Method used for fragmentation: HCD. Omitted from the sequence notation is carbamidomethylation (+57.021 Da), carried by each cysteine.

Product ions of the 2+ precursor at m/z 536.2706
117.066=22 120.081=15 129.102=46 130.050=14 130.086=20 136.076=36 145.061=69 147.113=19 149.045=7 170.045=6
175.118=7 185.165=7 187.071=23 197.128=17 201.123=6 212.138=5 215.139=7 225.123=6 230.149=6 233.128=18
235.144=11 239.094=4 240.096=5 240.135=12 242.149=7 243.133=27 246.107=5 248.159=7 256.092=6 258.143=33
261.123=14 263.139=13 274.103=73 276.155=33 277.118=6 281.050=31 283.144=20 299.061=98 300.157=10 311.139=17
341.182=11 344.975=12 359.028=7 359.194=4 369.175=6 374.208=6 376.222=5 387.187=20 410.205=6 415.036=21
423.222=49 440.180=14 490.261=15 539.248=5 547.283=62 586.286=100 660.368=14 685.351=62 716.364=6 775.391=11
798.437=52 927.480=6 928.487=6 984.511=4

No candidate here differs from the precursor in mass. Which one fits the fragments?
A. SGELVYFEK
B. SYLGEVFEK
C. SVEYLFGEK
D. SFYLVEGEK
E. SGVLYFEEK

A - SGELVYFEK.

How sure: very high, 99%
Identified fragments: 117.07 [a2], 120.08 [imm F], 129.10 [y1-H2O], 130.09 [y1-NH3], 136.08 [imm Y], 145.06 [b2], 147.11 [y1], 187.07 [internal GE], 215.14 [internal EL-CO], 225.12 [internal EL-H2O], 235.14 [internal VY-CO], 243.13 [internal EL], 246.11 [a3], 256.09 [b3-H2O], 258.14 [y2-H2O], 263.14 [internal VY], 274.10 [b3], 276.16 [y2], 277.12 [internal FE], 283.14 [internal YF-CO], 300.16 [internal GEL], 311.14 [internal YF], 359.19 [a4], 369.18 [b4-H2O], 376.22 [internal LVY], 387.19 [b4], 410.21 [internal VYF], 423.22 [y3], 440.18 [internal YFE], 539.25 [internal VYFE], 586.29 [y4], 685.35 [y5], 798.44 [y6], 927.48 [y7], 928.49 [y7 M+1], 984.51 [y8]